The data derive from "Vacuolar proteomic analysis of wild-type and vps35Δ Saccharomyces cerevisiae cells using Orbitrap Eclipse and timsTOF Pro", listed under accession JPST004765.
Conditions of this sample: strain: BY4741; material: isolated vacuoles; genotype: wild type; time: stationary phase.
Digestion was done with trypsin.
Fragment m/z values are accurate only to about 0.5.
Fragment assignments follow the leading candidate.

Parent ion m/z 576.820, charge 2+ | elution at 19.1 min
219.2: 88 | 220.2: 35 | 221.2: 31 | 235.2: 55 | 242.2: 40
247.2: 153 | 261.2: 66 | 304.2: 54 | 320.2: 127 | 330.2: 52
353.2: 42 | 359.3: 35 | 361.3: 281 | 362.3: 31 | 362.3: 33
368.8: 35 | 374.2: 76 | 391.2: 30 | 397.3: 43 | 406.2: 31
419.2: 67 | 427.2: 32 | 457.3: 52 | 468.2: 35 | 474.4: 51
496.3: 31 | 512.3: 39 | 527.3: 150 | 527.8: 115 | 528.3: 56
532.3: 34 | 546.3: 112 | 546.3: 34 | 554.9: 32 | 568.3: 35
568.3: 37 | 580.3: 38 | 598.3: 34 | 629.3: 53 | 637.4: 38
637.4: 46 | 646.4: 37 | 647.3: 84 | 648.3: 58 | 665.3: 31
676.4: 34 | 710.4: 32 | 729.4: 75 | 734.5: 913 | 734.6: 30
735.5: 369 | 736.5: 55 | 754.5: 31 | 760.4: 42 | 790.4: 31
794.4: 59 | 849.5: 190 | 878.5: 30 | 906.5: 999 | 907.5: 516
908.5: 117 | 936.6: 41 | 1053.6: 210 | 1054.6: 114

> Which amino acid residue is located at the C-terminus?
That is lysine (K).

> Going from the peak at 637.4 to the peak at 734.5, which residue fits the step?
With a residue mass of 97.1, proline (P) matches the gap of 97.1.

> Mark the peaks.
361.3: y3; 474.4: y4; 637.4: y5; 734.5: y6; 849.5: y7; 906.5: y8; 1053.6: y9; 527.3: y9(2+); 247.2: b2; 304.2: b3; 419.2: b4; 242.2: y2-H2O; 219.2: a2; 391.2: a4; 362.3: y3+i; 907.5: y8+i; 1054.6: y9+i

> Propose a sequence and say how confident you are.
VFGDPYITLK (firm)

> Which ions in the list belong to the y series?
y3, y4, y5, y6, y7, y8 and y9.